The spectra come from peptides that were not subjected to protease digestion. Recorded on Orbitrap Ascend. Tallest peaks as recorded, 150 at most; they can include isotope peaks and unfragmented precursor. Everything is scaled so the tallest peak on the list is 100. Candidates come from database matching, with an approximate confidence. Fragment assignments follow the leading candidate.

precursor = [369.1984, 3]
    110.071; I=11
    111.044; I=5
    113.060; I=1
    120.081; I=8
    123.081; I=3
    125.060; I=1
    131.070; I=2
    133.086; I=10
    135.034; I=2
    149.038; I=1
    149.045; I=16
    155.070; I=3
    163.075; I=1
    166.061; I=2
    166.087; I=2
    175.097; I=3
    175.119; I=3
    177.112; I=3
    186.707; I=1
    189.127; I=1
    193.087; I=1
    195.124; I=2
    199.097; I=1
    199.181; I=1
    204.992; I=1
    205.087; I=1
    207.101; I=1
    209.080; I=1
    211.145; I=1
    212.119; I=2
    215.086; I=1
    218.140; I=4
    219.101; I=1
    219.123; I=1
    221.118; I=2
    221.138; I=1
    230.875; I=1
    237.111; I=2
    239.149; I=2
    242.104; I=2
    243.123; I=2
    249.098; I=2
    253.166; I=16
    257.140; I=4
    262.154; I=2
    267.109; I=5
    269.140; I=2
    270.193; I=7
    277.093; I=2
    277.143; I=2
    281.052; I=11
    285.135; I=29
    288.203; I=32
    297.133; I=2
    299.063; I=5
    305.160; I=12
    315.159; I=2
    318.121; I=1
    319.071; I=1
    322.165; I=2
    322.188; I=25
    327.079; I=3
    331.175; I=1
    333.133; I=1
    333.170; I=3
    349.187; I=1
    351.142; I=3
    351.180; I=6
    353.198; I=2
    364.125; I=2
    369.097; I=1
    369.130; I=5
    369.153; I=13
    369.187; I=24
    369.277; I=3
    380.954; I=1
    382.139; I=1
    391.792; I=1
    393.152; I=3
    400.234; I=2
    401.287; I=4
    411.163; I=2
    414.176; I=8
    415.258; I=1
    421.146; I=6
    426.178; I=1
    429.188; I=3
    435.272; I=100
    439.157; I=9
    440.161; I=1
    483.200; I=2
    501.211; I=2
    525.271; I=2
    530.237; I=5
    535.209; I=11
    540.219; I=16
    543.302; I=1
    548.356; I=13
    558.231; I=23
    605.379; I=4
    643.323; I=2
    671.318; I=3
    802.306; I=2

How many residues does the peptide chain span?
9 amino acid residues.

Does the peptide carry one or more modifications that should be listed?
No.

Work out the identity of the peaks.
110.07 immonium H
120.08 immonium F
166.09 y1
218.14 y3++
242.10 b4-H2O++
249.10 int. HE-H2O
257.14 a2
267.11 int. HE
270.19 int. LR
285.14 b2
305.16 y2-NH3
322.19 y2
411.16 int. HESG
414.18 b3
435.27 y3
483.20 b4-H2O
501.21 b4
530.24 a5
540.22 b5-H2O
548.36 y4
558.23 b5
605.38 y5
643.32 a6
671.32 b6

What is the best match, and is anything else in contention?
FHESGLLRF
P(correct): 0.99
Other contenders: nothing close

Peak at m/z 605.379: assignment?
Assignment for m/z 605.379: y5, i.e. the last 5 residues (GLLRF), charge 1+.